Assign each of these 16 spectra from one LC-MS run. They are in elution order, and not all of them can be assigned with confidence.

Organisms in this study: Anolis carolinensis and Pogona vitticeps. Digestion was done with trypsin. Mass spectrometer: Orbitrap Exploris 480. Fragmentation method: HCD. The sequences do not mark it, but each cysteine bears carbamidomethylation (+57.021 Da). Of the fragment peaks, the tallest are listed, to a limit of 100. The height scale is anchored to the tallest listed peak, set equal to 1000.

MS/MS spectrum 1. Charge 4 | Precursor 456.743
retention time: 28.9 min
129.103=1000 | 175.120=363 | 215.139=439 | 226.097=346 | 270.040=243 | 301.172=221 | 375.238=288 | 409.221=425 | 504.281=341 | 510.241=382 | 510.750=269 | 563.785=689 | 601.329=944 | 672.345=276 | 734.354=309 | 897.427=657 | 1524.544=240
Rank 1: TKYNRPGPPDPPEVTR [fairly high, 90%]
What each peak is: 175.120 -> y1+; 375.238 -> y3+; 504.281 -> y4+; 601.329 -> y5+; 301.172 -> y5++; 409.221 -> b7++; 563.785 -> b10++

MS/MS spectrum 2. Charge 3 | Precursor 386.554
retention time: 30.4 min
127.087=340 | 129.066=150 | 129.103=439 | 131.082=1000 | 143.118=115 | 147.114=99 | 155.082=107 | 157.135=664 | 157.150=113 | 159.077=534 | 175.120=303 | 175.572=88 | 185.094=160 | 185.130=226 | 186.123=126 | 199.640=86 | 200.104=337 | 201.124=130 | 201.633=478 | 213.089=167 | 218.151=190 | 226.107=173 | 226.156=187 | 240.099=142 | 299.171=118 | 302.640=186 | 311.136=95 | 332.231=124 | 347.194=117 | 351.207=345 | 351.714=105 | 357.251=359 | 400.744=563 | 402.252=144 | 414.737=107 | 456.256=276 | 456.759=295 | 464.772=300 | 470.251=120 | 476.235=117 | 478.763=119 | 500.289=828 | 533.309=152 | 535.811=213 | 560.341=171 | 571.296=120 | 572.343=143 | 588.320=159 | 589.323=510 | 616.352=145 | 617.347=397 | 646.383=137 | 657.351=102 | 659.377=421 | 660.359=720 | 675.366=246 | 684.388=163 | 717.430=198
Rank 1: SAAQVIADARR [high, 99%]
What each peak is: 175.120 -> y1+; 201.633 -> y3++; 588.320 -> y5+; 351.207 -> y6++; 400.744 -> y7++; 464.772 -> y8++; 500.289 -> y9++; 535.811 -> y10++; 159.077 -> b2+; 571.296 -> y5-NH3+; 684.388 -> y6-NH3+; 456.256 -> y8-NH3++; 131.082 -> a2+; 299.171 -> int AQV; 456.759 -> y8-NH3++ M+1

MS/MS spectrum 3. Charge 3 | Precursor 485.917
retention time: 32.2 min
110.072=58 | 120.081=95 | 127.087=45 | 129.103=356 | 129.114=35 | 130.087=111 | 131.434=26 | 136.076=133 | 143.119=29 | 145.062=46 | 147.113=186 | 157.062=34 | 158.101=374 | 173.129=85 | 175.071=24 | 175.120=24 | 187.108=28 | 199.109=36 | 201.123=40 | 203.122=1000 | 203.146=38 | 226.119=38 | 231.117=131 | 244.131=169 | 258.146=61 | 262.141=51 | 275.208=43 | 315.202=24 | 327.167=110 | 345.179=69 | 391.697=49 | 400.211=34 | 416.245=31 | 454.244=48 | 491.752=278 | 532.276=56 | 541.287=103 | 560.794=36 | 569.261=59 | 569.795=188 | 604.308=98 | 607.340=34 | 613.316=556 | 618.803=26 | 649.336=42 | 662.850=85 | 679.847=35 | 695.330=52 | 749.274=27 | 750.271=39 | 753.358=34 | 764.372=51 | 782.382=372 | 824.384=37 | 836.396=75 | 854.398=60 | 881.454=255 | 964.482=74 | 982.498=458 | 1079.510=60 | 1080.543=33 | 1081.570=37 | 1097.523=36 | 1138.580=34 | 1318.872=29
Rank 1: MVSGVTVGRYGSDK [high, 99%]
What each peak is: 147.113 -> y1+; 262.141 -> y2+; 569.261 -> y5+; 782.382 -> y7+; 391.697 -> y7++; 881.454 -> y8+; 982.498 -> y9+; 491.752 -> y9++; 1081.570 -> y10+; 541.287 -> y10++; 1138.580 -> y11+; 569.795 -> y11++; 613.316 -> y12++; 662.850 -> y13++; 231.117 -> b2+; 129.103 -> y1-H2O+; 130.087 -> y1-NH3+; 244.131 -> y2-H2O+; 764.372 -> y7-H2O+; 964.482 -> y9-H2O+; 532.276 -> y10-H2O++; 560.794 -> y11-H2O++; 604.308 -> y12-H2O++; 203.122 -> a2+; 145.062 -> int SG; 173.129 -> int VT-CO; 187.108 -> int VS; 201.123 -> int VT; 258.146 -> int GVT; 345.179 -> int SGVT; 129.114 -> imm R; 136.076 -> imm Y

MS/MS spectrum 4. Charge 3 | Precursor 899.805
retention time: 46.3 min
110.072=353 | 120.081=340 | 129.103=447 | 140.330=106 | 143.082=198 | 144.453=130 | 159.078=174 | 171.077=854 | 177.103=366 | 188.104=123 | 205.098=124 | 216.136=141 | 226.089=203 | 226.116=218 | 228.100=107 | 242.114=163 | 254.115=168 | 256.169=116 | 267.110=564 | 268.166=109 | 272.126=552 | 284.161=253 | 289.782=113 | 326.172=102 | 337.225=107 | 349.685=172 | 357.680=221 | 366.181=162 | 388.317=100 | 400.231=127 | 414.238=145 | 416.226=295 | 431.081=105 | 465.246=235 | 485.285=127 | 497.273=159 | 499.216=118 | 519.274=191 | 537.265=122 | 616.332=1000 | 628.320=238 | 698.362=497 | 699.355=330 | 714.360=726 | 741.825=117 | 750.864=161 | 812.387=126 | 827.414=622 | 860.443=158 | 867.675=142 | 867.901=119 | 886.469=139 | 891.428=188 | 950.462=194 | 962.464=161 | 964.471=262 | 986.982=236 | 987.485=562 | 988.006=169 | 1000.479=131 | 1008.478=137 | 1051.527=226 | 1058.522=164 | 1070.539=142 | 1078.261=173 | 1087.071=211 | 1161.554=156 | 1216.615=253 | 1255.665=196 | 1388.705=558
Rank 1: HEVVYAQPVASKPDIVYGQPPSTSK [fairly high, 90%]
What each peak is: 519.274 -> y5+; 616.332 -> y6+; 964.471 -> y9+; 1388.705 -> y13+; 267.110 -> b2+; 366.181 -> b3+; 465.246 -> b4+; 628.320 -> b5+; 699.355 -> b6+; 827.414 -> b7+; 129.103 -> y1-H2O+; 216.136 -> y2-H2O+; 268.166 -> int PVA; 326.172 -> int PDI; 110.072 -> imm H

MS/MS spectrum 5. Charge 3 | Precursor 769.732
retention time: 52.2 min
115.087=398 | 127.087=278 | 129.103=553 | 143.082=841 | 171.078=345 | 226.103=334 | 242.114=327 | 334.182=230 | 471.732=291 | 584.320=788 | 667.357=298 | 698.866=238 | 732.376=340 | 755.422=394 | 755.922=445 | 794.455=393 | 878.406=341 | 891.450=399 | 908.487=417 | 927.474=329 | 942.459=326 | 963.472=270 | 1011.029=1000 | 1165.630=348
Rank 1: AAGSPAATVTWEKEGGPLPPQSR [fairly high, 90%]
What each peak is: 584.320 -> y5+; 794.455 -> y7+; 908.487 -> y9+; 1165.630 -> y11+; 891.450 -> y16++; 1011.029 -> y19++; 143.082 -> b2+; 732.376 -> y13-NH3++; 115.087 -> a2+; 242.114 -> int GSP

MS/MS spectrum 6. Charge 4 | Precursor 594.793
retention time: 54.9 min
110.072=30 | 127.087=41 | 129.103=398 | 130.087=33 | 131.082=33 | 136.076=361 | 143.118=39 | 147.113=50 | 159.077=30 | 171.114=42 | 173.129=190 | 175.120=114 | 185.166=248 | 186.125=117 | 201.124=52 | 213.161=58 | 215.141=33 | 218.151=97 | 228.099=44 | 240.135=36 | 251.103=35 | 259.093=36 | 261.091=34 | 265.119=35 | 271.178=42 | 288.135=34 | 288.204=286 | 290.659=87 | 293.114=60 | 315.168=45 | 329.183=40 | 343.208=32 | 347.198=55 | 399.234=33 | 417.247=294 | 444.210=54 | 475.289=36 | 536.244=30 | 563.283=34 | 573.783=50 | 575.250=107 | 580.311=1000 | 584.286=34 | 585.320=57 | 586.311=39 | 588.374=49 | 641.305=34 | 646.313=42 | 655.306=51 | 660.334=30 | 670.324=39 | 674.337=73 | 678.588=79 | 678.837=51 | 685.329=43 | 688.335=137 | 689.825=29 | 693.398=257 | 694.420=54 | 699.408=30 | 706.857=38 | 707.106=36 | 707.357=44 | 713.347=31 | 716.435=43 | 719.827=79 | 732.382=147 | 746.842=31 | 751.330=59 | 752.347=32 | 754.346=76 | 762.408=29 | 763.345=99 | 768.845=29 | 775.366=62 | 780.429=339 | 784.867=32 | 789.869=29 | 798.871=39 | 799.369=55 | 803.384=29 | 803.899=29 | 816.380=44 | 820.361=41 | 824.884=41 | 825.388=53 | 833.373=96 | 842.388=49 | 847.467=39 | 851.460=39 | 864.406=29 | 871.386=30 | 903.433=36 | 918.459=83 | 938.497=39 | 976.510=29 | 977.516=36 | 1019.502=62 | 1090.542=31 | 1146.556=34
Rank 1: GKEEMLSQKDYESASLYEIR [high, 99%]
What each peak is: 175.120 -> y1+; 288.204 -> y2+; 417.247 -> y3+; 580.311 -> y4+; 290.659 -> y4++; 693.398 -> y5+; 347.198 -> y5++; 780.429 -> y6+; 851.460 -> y7+; 938.497 -> y8+; 186.125 -> b2+; 315.168 -> b3+; 444.210 -> b4+; 575.250 -> b5+; 688.335 -> b6+; 775.366 -> b7+; 903.433 -> b8+; 1146.556 -> b10+; 573.783 -> b10++; 655.306 -> b11++; 719.827 -> b12++; 763.345 -> b13++; 798.871 -> b14++; 842.388 -> b15++; 271.178 -> y2-NH3+; 399.234 -> y3-H2O+; 563.283 -> y4-NH3+; 762.408 -> y6-H2O+; 670.324 -> b6-H2O+; 646.313 -> b11-H2O++; 754.346 -> b13-H2O++; 789.869 -> b14-H2O++; 833.373 -> b15-H2O++; 131.082 -> int SA-CO; 159.077 -> int SA; 173.129 -> int LS-CO; 201.124 -> int LS; 259.093 -> int EE; 261.091 -> int EM; 265.119 -> int YE-CO; 293.114 -> int YE; 329.183 -> int LSQ; 136.076 -> imm Y; 799.369 -> b14++ M+1

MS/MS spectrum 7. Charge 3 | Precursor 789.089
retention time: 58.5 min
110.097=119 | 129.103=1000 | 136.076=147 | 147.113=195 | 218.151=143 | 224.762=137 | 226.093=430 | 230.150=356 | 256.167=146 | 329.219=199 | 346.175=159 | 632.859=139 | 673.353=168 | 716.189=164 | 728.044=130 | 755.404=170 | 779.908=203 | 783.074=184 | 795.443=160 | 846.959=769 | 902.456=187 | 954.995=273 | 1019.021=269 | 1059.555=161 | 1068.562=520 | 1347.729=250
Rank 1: TKVESQPFTPVADRVDYITAK [fairly high, 90%]
What each peak is: 147.113 -> y1+; 218.151 -> y2+; 1347.729 -> y12+; 846.959 -> y15++; 1019.021 -> y18++; 1068.562 -> y19++; 755.404 -> y20+++; 230.150 -> b2+; 329.219 -> b3+; 673.353 -> b6+; 129.103 -> y1-H2O+; 1059.555 -> y19-H2O++; 346.175 -> int PFT; 136.076 -> imm Y

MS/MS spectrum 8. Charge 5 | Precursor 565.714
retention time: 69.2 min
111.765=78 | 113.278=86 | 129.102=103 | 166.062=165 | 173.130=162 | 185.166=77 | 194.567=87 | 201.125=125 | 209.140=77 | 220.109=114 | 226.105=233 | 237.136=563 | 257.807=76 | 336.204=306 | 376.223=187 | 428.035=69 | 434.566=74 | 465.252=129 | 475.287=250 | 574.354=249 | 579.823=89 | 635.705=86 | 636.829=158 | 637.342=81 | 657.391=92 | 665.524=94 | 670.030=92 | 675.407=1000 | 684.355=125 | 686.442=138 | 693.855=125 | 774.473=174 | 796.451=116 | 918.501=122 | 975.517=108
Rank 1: VHVIDPPKIHLDGLGEDNTVTVVAGTK [fairly high, 90%]
What each peak is: 376.223 -> y4+; 475.287 -> y5+; 574.354 -> y6+; 675.407 -> y7+; 774.473 -> y8+; 237.136 -> b2+; 336.204 -> b3+; 796.451 -> b15++; 918.501 -> b17++; 975.517 -> b18++; 684.355 -> b19+++; 129.102 -> y1-H2O+; 657.391 -> y7-H2O+; 636.829 -> y13-H2O++; 693.855 -> y14-NH3++; 209.140 -> a2+; 173.130 -> int TV-CO; 201.125 -> int TV; 686.442 -> int PPKIHL

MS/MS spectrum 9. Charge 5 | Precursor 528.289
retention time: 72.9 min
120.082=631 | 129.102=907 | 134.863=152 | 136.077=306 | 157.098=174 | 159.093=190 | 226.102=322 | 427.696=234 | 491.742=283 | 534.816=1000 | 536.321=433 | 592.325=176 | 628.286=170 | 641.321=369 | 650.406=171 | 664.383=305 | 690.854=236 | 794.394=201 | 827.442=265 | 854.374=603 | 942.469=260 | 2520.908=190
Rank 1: LGVASVTKDSVSLVWLKPEHDGGSR [low, 60%]
What each peak is: 628.286 -> y6+; 854.374 -> y8+; 427.696 -> y8++; 491.742 -> y9++; 641.321 -> y11++; 690.854 -> y12++; 159.093 -> imm W

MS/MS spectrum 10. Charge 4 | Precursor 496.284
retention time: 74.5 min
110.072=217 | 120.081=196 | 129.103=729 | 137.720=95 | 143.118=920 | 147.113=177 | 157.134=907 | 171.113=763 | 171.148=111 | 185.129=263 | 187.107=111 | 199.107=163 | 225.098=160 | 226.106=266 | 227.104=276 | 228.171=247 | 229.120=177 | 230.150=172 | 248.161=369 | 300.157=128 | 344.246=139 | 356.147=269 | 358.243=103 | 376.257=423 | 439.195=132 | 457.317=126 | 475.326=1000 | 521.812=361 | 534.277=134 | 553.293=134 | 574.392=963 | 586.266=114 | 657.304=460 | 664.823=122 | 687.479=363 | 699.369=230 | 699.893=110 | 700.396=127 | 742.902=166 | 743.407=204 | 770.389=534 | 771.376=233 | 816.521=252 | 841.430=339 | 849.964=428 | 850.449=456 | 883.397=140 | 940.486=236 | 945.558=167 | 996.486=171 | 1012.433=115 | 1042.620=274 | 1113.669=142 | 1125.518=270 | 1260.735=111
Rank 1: VALDVSHFAPEELVVKTK [high, 99%]
What each peak is: 147.113 -> y1+; 248.161 -> y2+; 376.257 -> y3+; 475.326 -> y4+; 574.392 -> y5+; 687.479 -> y6+; 344.246 -> y6++; 816.521 -> y7+; 945.558 -> y8+; 1042.620 -> y9+; 521.812 -> y9++; 1113.669 -> y10+; 1260.735 -> y11+; 742.902 -> y13++; 849.964 -> y15++; 171.113 -> b2+; 940.486 -> b9+; 129.103 -> y1-H2O+; 230.150 -> y2-H2O+; 358.243 -> y3-H2O+; 457.317 -> y4-H2O+; 143.118 -> a2+; 157.134 -> int AL-CO; 185.129 -> int AL; 187.107 -> int VS; 199.107 -> int PE-CO; 225.098 -> int SH; 227.104 -> int PE; 228.171 -> int VK; 229.120 -> int LD; 300.157 -> int ALD; 356.147 -> int PEE; 439.195 -> int DVSH; 110.072 -> imm H; 120.081 -> imm F; 743.407 -> y13++ M+1

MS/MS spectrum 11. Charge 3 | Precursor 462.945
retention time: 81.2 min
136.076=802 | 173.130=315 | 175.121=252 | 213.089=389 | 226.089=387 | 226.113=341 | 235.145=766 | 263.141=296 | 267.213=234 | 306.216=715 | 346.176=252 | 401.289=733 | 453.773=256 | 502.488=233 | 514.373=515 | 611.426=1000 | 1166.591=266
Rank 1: YVTVPDTPIIIR [fairly high, 90%]
What each peak is: 175.121 -> y1+; 401.289 -> y3+; 514.373 -> y4+; 611.426 -> y5+; 306.216 -> y5++; 263.141 -> b2+; 453.773 -> y8-H2O++; 346.176 -> b3-H2O+; 235.145 -> a2+; 213.089 -> int PD; 136.076 -> imm Y

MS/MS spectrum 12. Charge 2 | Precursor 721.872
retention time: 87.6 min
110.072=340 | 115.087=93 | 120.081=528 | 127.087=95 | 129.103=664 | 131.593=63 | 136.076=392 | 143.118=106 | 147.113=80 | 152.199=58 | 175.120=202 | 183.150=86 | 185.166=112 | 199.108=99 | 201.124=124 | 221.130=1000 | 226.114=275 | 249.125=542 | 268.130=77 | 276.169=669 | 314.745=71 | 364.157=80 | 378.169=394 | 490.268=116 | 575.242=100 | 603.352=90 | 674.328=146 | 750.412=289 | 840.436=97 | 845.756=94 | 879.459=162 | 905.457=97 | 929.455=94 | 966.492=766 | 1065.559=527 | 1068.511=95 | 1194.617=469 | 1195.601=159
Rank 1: TFEVSEFIVDTR [fairly high, 90%]
What each peak is: 175.120 -> y1+; 276.169 -> y2+; 490.268 -> y4+; 603.352 -> y5+; 750.412 -> y6+; 879.459 -> y7+; 966.492 -> y8+; 1065.559 -> y9+; 1194.617 -> y10+; 249.125 -> b2+; 378.169 -> b3+; 221.130 -> a2+; 120.081 -> imm F

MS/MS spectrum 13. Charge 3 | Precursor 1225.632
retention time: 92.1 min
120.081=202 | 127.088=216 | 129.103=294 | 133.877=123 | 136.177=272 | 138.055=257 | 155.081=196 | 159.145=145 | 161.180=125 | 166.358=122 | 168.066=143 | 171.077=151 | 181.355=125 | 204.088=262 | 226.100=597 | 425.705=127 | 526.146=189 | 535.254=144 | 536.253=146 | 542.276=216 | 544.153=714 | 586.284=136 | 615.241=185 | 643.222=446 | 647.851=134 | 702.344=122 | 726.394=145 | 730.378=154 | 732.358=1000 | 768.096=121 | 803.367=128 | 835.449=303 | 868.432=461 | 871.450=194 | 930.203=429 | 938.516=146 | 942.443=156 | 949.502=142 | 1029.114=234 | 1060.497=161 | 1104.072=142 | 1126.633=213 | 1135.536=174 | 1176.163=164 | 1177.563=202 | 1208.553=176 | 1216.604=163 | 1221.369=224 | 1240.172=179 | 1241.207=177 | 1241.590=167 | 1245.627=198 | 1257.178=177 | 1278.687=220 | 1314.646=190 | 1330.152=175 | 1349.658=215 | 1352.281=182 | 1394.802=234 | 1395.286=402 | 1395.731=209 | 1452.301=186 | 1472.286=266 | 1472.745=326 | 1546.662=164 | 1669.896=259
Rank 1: [Gln->pyro-Glu]-QSDDDVEDPVLQVKQVGVAPLTIGKNVDPEEMVK [fairly high, 90%]
What each peak is: 732.358 -> y6+; 1060.497 -> y9+; 1245.627 -> y11+; 730.378 -> y13++; 1669.896 -> y15+; 835.449 -> y15++; 1126.633 -> y21++; 1176.163 -> y22++; 1240.172 -> y23++; 1394.802 -> y26++; 1452.301 -> y27++; 544.153 -> b5+; 643.222 -> b6+; 129.103 -> y1-H2O+; 586.284 -> y10-NH3++; 526.146 -> b5-H2O+; 171.077 -> a2+

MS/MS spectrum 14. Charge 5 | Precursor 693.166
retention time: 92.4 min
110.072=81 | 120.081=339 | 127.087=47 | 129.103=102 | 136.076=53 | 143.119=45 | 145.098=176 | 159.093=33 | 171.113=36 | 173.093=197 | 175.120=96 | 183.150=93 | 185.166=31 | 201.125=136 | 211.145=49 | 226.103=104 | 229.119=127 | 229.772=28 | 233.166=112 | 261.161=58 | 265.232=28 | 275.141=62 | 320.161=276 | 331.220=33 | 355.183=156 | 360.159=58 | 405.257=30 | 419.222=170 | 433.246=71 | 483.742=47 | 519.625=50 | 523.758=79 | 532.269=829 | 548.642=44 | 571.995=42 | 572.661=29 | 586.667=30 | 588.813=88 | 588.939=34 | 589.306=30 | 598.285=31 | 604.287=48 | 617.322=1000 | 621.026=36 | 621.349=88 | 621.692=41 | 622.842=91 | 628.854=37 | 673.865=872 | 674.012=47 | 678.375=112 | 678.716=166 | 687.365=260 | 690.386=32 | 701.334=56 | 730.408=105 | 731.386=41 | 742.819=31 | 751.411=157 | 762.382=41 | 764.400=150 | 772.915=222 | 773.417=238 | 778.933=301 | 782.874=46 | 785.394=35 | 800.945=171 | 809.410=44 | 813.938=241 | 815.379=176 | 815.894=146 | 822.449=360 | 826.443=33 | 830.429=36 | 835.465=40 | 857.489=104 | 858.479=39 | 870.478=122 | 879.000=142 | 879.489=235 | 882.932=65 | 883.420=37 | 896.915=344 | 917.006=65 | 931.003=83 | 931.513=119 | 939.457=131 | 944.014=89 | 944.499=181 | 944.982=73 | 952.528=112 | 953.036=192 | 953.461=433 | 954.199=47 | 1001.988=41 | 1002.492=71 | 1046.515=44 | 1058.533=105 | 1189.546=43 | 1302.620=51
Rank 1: VEMMITKDTSLNHEYLPILGLPEFRANSSR [fairly high, 90%]
What each peak is: 175.120 -> y1+; 419.222 -> y7++; 483.742 -> y8++; 532.269 -> y9++; 355.183 -> y9+++; 588.813 -> y10++; 617.322 -> y11++; 673.865 -> y12++; 730.408 -> y13++; 778.933 -> y14++; 519.625 -> y14+++; 917.006 -> y16++; 229.119 -> b2+; 360.159 -> b3+; 604.287 -> b5+; 815.379 -> b14++; 896.915 -> b15++; 598.285 -> b15+++; 953.461 -> b16++; 1001.988 -> b17++; 1058.533 -> b18++; 1046.515 -> y9-NH3+; 523.758 -> y9-NH3++; 201.125 -> a2+; 143.119 -> int LG-CO; 171.113 -> int LG; 183.150 -> int LP-CO; 211.145 -> int LP; 110.072 -> imm H; 120.081 -> imm F; 136.076 -> imm Y; 1002.492 -> b17++ M+1

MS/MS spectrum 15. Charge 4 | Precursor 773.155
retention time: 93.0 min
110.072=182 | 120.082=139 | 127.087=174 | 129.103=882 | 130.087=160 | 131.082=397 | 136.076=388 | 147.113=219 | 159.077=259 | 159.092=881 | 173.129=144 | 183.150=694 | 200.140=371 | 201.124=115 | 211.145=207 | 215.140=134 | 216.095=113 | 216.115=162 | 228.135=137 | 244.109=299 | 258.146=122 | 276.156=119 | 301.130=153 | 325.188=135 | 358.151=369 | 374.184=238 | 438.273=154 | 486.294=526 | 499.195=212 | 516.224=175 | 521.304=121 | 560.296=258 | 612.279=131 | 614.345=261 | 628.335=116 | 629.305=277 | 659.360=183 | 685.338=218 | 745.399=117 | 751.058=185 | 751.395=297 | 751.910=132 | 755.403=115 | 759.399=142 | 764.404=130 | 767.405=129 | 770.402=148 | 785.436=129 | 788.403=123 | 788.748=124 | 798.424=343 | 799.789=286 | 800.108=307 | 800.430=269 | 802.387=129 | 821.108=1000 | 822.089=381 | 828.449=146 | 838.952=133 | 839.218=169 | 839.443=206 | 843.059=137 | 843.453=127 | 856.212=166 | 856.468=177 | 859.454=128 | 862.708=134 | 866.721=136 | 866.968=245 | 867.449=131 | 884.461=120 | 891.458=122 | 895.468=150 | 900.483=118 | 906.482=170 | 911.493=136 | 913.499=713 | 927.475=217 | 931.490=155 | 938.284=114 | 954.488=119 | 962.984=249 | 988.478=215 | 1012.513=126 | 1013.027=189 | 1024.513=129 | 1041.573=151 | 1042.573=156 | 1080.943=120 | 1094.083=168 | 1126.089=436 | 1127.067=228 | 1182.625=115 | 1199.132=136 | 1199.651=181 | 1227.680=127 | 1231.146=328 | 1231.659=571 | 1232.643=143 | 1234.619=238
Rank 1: SAGWNIPIGGLVAHNM[Oxidation]IDWKGAAVEPLEK [high, 98%]
What each peak is: 147.113 -> y1+; 276.156 -> y2+; 486.294 -> y4+; 785.436 -> y7+; 856.468 -> y8+; 913.499 -> y9+; 1041.573 -> y10+; 521.304 -> y10++; 1227.680 -> y11+; 614.345 -> y11++; 927.475 -> y16++; 962.984 -> y17++; 1012.513 -> y18++; 1126.089 -> y21++; 751.058 -> y21+++; 1182.625 -> y22++; 788.748 -> y22+++; 1231.146 -> y23++; 821.108 -> y23+++; 751.395 -> y28++++; 159.077 -> b2+; 216.095 -> b3+; 516.224 -> b5+; 629.305 -> b6+; 839.443 -> b8+; 129.103 -> y1-H2O+; 130.087 -> y1-NH3+; 258.146 -> y2-H2O+; 895.468 -> y16-CH4SO++; 954.488 -> y17-NH3++; 1094.083 -> y21-CH4SO++; 499.195 -> b5-NH3+; 612.279 -> b6-NH3+; 131.082 -> a2+; 228.135 -> int IGG; 325.188 -> int NIP; 358.151 -> int GWN; 438.273 -> int NIPI; 110.072 -> imm H; 159.092 -> imm W; 1042.573 -> y10+ M+1

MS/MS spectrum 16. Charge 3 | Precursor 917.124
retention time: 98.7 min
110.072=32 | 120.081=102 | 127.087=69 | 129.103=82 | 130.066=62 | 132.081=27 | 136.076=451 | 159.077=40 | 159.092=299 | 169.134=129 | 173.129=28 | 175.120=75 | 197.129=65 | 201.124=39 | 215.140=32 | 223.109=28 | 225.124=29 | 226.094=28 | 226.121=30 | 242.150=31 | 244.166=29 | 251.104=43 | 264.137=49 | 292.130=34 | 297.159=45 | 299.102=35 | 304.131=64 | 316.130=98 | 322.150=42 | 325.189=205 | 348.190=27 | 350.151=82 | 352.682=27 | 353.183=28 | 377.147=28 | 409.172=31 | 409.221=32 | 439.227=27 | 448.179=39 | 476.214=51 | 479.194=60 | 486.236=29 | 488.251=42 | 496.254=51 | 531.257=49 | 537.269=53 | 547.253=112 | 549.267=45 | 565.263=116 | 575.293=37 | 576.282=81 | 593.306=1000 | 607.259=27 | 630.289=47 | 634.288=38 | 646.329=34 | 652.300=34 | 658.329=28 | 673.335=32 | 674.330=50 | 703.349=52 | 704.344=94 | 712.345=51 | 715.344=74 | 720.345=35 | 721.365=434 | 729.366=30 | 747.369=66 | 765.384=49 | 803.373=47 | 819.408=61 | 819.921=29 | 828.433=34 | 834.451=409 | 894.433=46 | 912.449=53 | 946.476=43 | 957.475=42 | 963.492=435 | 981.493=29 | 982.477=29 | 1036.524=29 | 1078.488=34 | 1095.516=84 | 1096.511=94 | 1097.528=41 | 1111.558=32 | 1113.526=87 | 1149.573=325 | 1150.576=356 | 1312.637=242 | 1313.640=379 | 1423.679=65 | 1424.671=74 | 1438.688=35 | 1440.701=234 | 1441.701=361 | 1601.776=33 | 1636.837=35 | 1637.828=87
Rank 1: ASYSGVSLFSNPVQYWEIQPSSFR [fairly high, 90%]
What each peak is: 175.120 -> y1+; 409.221 -> y3+; 496.254 -> y4+; 593.306 -> y5+; 297.159 -> y5++; 721.365 -> y6+; 834.451 -> y7+; 963.492 -> y8+; 1149.573 -> y9+; 575.293 -> y9++; 1312.637 -> y10+; 1440.701 -> y11+; 159.077 -> b2+; 409.172 -> b4+; 565.263 -> b6+; 652.300 -> b7+; 765.384 -> b8+; 912.449 -> b9+; 1113.526 -> b11+; 576.282 -> y5-NH3+; 703.349 -> y6-H2O+; 704.344 -> y6-NH3+; 946.476 -> y8-NH3+; 1423.679 -> y11-NH3+; 712.345 -> y11-NH3++; 304.131 -> b3-H2O+; 547.253 -> b6-H2O+; 634.288 -> b7-H2O+; 747.369 -> b8-H2O+; 894.433 -> b9-H2O+; 1095.516 -> b11-H2O+; 537.269 -> a6+; 169.134 -> int PV-CO; 173.129 -> int SL-CO; 197.129 -> int PV; 201.124 -> int SL; 223.109 -> int SY-CO; 226.121 -> int QP; 242.150 -> int IQ; 251.104 -> int SY; 264.137 -> int QY-CO; 292.130 -> int QY; 316.130 -> int WE; 325.189 -> int PVQ; 348.190 -> int SLF; 350.151 -> int YW; 479.194 -> int YWE; 488.251 -> int PVQY; 674.330 -> int PVQYW; 803.373 -> int PVQYWE; 120.081 -> imm F; 136.076 -> imm Y; 159.092 -> imm W; 1096.511 -> b11-H2O+ M+1; 1150.576 -> y9+ M+1; 1313.640 -> y10+ M+1; 1424.671 -> y11-NH3+ M+1; 1441.701 -> y11+ M+1